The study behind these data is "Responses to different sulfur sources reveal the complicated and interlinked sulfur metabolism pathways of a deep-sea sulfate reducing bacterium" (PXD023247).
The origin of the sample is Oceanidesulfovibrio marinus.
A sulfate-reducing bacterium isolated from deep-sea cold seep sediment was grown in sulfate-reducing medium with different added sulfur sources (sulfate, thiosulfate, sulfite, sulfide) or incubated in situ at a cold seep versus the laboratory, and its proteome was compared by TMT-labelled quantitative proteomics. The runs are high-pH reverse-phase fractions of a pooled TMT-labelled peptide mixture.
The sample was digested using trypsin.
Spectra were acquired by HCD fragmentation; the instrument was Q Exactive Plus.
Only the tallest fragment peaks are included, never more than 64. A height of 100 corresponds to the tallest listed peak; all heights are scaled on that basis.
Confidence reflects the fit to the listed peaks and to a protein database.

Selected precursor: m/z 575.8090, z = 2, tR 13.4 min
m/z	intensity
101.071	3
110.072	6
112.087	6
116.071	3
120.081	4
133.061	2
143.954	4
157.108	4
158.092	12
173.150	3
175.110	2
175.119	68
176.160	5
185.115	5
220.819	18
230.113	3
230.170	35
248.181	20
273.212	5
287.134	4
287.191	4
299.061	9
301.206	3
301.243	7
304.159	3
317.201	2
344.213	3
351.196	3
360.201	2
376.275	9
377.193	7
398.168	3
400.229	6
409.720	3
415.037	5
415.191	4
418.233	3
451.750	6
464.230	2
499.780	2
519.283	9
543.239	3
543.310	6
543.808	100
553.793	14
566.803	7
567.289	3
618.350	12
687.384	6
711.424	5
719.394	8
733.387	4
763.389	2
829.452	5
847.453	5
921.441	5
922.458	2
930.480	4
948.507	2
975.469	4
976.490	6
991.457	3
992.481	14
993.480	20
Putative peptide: [+229.1629]-GMTVTQER [0.99]
Mods: a TMT 6/10/11-plex tag on the N-terminus
Formula: C44[13C]4H84N13[15N]O16S
Backbone bonds with an ion: 7 of 7
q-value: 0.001
Protein match: Amino acid ABC transporter substrate-binding protein (DQK91_19230, A0A6P1ZBH2)
Position in protein: 104-111
Species: Oceanidesulfovibrio marinus
Measured neutral mass: 1149.603 Da
Specificity: one end was not made by the enzyme
Peaks accounted for: imm. Q 101.071, imm. R-NH3 112.087, y1-H2O+ 157.108, y1-NH3+ 158.092, y1+ 175.119, cleaved tag 230.170, y2-NH3+ 287.134, b1+ 287.191, y2+ 304.159, b2-H2O+ 400.229, y3-NH3+ 415.191, b2+ 418.233, b3+ 519.283, parent-H2O++ 566.803, parent-NH3++ 567.289, b4+ 618.350, b5+ 719.394, y6+ 733.387, b6-H2O+ 829.452, b6+ 847.453, a7+ 948.507, b7+ 976.490